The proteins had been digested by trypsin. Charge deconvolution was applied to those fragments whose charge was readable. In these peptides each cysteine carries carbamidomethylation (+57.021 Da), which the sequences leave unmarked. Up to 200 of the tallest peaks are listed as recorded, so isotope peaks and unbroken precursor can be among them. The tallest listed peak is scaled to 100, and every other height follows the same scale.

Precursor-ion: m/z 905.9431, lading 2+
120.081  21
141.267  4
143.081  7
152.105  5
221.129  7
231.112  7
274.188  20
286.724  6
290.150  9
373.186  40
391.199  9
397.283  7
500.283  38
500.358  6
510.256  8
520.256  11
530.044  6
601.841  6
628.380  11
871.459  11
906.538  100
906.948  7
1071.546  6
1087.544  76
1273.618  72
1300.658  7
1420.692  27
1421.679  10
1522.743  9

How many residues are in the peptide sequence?
14 residues long.

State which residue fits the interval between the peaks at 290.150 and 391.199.
Gap 101.049: threonine (T), residue mass 101.048.

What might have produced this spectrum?
1. (carb)-VFTFWSENEKPEVR: 0.90

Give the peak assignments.
1087.544 y9, 1273.618 y10, 373.186 b3-H2O, 500.283 y4, 1420.692 y11, 120.081 immonium F, 274.188 y2, 628.380 y5, 520.256 b4-H2O, 871.459 y7, 290.150 b2, 391.199 b3, 143.081 b1